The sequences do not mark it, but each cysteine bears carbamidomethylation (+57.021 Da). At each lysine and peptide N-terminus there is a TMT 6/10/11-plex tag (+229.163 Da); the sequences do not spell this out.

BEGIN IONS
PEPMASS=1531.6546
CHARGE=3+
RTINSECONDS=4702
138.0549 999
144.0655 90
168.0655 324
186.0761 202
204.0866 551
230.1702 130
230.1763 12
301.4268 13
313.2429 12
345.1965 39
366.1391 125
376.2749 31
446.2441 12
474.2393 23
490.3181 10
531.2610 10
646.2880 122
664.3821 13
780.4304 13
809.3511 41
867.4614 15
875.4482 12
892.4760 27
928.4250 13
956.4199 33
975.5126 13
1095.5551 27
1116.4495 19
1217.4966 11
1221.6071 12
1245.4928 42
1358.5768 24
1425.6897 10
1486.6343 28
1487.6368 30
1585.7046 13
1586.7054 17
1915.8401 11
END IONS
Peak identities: none made
Leading candidate: no confident match
Precursor neutral mass: 4591.942 Da

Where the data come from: The sample was prepared from Mus musculus. Sample details: run type: fraction series; material: hippocampus; time: 12 months of age; extract: RIPA-insoluble fraction (8 M urea, 2% SDS); tmt mix: wild type and N40K transgenic; fraction: 30. Peptides were generated by digestion with trypsin. Peptides were fragmented with HCD and the spectra were recorded on Q Exactive HF.